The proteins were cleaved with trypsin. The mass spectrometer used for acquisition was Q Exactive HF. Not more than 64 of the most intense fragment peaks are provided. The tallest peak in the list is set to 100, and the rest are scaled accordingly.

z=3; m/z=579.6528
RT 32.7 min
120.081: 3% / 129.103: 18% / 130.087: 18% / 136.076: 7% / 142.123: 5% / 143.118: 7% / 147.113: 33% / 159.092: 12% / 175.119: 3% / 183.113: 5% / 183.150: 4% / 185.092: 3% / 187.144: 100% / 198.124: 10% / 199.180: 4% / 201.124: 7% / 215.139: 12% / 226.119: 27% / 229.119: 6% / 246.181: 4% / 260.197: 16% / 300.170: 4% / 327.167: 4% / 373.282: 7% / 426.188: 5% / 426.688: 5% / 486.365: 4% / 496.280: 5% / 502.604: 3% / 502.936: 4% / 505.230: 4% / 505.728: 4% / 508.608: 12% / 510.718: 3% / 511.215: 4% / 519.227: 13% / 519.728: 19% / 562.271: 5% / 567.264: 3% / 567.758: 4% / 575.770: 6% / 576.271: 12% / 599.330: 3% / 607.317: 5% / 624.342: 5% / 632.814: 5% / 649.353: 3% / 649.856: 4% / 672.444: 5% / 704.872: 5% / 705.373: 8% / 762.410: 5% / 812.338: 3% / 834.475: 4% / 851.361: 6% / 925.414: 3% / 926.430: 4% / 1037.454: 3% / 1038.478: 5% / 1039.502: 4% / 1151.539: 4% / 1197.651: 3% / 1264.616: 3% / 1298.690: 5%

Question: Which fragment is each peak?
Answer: 147.113: y1 | 260.197: y2 | 373.282: y3 | 187.144: y3^2+ | 486.365: y4 | 672.444: y5 | 649.353: y11^2+ | 215.139: b2 | 129.103: y1-18 | 130.087: y1-17 | 704.872: y12-17^2+ | 198.124: internal PQ-28 | 226.119: internal PQ | 300.170: internal WI | 327.167: internal PQT | 159.092: Imm-W | 705.373: y12-17^2+ M+1

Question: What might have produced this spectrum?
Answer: TIPQTSNEGHWIIIK, very high, 99%

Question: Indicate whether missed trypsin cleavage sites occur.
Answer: Zero.

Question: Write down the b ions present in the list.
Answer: b2.

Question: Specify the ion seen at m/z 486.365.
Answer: What appears at m/z 486.365 is y4, namely the last 4 residues (IIIK), charge 1+.